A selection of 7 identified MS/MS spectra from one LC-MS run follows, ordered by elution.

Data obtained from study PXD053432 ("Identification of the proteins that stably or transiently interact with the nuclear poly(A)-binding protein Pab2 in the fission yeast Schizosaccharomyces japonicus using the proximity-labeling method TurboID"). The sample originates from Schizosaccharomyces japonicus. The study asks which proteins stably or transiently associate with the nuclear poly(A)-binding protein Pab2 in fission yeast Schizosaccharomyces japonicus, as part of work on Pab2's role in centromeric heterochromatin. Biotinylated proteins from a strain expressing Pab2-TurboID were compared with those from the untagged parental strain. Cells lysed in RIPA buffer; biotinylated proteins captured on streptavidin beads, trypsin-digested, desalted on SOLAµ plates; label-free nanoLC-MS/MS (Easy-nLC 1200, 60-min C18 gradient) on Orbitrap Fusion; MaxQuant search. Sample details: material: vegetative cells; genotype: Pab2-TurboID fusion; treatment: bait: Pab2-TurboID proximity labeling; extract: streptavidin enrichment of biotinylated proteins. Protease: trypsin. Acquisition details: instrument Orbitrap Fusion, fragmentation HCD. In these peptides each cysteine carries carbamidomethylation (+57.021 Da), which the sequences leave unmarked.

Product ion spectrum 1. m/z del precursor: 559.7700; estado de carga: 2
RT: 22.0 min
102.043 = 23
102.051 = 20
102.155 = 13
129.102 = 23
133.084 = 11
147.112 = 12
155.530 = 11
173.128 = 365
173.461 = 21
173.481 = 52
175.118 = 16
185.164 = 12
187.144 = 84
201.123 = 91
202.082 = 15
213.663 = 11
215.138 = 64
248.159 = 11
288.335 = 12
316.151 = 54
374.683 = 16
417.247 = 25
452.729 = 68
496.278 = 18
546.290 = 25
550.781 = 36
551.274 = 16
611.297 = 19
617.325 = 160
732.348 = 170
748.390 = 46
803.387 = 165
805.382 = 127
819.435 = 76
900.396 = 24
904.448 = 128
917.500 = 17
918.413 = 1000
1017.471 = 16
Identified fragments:
ion	m/z
y1 +R	175.118
y3 +LE	417.247
y4 +E	546.290
y5 +A	617.325
y6 +D	732.348
y7 +A	803.387
y8 +D	918.413
y9 +V	1017.471
b2 +TV	201.123
b3 +D	316.151
y8-H2O	900.396
a2	173.128
Plausible peptides:
* TVDADAELER | 99%
Calculated monoisotopic mass: 1117.5251 Da | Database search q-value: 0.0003 | Observed mass: 1117.525 Da

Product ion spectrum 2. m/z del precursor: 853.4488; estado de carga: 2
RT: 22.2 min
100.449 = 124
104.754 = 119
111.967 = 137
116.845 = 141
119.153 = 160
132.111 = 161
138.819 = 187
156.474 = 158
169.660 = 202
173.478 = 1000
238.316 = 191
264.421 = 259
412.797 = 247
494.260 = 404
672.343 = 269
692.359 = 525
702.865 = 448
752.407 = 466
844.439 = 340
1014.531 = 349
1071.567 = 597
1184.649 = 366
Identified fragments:
ion	m/z
y4	494.260
y10	1071.567
y11 +I	1184.649
y13 2+ +GY	702.865
y14 2+ +V	752.407
b7	692.359
b10 +GHK	1014.531
precursor-H2O 2+	844.439
Plausible peptides:
* TTVGYIGGHKPTPSYK | 90%
Calculated monoisotopic mass: 1704.8835 Da | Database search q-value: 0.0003 | Observed mass: 1704.883 Da

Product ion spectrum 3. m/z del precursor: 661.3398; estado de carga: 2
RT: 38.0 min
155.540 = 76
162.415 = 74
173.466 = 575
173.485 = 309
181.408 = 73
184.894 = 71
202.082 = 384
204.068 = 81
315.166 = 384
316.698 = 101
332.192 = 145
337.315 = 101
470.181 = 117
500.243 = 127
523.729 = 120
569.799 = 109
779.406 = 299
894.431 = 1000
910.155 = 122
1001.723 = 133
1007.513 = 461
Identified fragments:
ion	m/z
y3 +NAK	332.192
y7	779.406
y8 +D	894.431
y9 +L	1007.513
b2 +SN	202.082
b3 +L	315.166
Plausible peptides:
* SNLLDGNYINAK | 90%
Calculated monoisotopic mass: 1320.6674 Da | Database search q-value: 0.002 | Observed mass: 1320.665 Da

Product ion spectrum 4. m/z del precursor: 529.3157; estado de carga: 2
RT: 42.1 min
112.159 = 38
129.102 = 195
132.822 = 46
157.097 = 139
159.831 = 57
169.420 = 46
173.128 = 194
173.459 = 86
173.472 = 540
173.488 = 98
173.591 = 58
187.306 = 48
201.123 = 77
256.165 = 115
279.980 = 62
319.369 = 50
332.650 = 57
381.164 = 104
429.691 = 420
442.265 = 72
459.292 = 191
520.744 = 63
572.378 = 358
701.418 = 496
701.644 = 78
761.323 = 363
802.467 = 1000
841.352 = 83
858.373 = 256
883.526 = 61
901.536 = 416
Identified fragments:
ion	m/z
y4	459.292
y5 +L	572.378
y6 +E	701.418
y7 +T	802.467
y8 +V	901.536
b2 +GV	157.097
b3 +V	256.165
y4-NH3	442.265
y8-H2O	883.526
a2	129.102
int(VT-CO)	173.128
int(VT)	201.123
Plausible peptides:
* GVVTELAQLK | 99%
Calculated monoisotopic mass: 1056.6179 Da | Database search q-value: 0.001 | Observed mass: 1056.617 Da

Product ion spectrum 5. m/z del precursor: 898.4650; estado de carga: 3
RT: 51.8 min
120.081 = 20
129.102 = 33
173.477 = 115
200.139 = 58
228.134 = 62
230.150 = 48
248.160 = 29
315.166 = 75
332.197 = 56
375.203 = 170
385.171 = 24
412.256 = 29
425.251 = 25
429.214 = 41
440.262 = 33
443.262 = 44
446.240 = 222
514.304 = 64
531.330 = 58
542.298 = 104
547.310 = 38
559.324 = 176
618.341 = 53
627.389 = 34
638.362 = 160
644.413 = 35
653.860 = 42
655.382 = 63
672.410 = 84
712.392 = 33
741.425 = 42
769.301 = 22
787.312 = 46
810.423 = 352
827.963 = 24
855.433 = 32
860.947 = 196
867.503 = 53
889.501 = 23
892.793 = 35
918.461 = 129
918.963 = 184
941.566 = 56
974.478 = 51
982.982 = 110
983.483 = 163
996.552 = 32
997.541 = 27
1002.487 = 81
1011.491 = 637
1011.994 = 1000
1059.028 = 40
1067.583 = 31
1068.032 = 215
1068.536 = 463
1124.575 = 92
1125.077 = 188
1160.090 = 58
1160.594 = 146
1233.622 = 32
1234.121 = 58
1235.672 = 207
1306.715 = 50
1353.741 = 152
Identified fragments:
ion	m/z
y4	440.262
y6 +PT	638.362
y8 +TK	867.503
y9 +E	996.552
y10 +A	1067.583
y12 +PA	1235.672
y12 2+	618.341
y13 +A	1306.715
y13 2+	653.860
y16 2+ +PSE	810.423
y17 2+ +T	860.947
y18 2+ +D	918.461
y19 2+ +E	982.982
y20 2+ +G	1011.491
y21 2+ +L	1068.032
y22 2+ +L	1124.575
y23 2+ +A	1160.090
y24 2+ +F	1233.622
b2 +NL	228.134
b3 +F	375.203
b4 +A	446.240
b5 +L	559.324
b6 +L	672.410
y8-H2O 2+	425.251
y19-NH3 2+	974.478
y20-H2O 2+	1002.487
y21-H2O 2+	1059.028
b4-NH3	429.214
b5-NH3	542.298
b6-NH3	655.382
b21-NH3 2+	1068.536
a2	200.139
a5	531.330
a6	644.413
precursor-NH3 3+	892.793
int(TK)	230.150
int(LFA)	332.197
int(PSEA)	385.171
Imm-F	120.081
y18 2+ 13C	918.963
y19 2+ 13C	983.483
y20 2+ 13C	1011.994
y22 2+ 13C	1125.077
y23 2+ 13C	1160.594
y24 2+ 13C	1234.121
Plausible peptides:
* NLFALLGEDTPSEAPAAETKPTPAPR | 99%
Calculated monoisotopic mass: 2692.3708 Da | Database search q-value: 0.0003 | Observed mass: 2692.373 Da
Probably co-isolated: AAATKPEWPLAIALDTK, charge 2, m/z 898.50; its peaks: y2 248.160, b4 315.166, b5 443.262, y5 547.310, b8 855.433, y9 941.566, y12 1353.741

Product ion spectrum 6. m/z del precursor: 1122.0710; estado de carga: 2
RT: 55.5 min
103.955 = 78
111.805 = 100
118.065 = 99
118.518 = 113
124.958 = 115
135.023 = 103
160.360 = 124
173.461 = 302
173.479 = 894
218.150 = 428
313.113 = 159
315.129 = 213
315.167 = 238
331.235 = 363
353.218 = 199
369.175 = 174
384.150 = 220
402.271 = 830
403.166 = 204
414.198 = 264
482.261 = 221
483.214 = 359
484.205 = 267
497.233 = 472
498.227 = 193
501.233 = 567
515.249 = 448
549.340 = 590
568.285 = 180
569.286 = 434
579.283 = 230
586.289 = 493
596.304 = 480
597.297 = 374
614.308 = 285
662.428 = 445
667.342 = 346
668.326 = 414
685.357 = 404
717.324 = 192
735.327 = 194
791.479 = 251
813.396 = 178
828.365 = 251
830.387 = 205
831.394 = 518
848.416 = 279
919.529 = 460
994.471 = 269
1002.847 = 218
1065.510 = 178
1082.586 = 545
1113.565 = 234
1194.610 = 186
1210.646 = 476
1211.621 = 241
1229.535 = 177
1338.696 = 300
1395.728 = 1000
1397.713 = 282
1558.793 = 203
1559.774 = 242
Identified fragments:
ion	m/z
y2 +AK	218.150
y3 +I	331.235
y4 +A	402.271
y5 +F	549.340
y6 +L	662.428
y7 +E	791.479
y8 +Q	919.529
y9 +Y	1082.586
y10 +Q	1210.646
y11 +Q	1338.696
y12 +G	1395.728
y13 +Y	1558.793
b4	414.198
b5 +S	501.233
b6 +I	614.308
b7 +A	685.357
b8 +Y	848.416
b5-H2O	483.214
b5-NH3	484.205
b6-H2O	596.304
b6-NH3	597.297
b7-H2O	667.342
b7-NH3	668.326
b8-NH3	831.394
precursor-NH3 2+	1113.565
int(AEN)	315.129
int(NSI)	315.167
Plausible peptides:
* VAENSIAYGQQYQELFAIAK | 99%
Calculated monoisotopic mass: 2242.1270 Da | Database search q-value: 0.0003 | Observed mass: 2242.127 Da

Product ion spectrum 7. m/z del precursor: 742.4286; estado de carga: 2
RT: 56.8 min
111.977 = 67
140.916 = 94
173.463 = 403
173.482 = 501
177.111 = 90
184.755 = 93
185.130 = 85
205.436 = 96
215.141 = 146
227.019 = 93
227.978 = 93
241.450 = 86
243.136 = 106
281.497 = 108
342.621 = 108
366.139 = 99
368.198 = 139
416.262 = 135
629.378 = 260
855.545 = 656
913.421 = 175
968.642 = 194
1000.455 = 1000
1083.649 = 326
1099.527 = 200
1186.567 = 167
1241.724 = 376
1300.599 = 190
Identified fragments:
ion	m/z
y4	416.262
y6 +NV	629.378
y8 +LL	855.545
y9 +L	968.642
y10 +D	1083.649
y12 +SA	1241.724
b2 +LE	243.136
a2	215.141
Plausible peptides:
* LESADLLLNVGALR | 90%
Calculated monoisotopic mass: 1482.8406 Da | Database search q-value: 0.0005 | Observed mass: 1482.843 Da
Probably co-isolated: AINSVSFWEEFR, charge 2, m/z 742.86; its peaks: b2 185.130, y6 913.421, y7 1000.455, y8 1099.527, y10 1300.599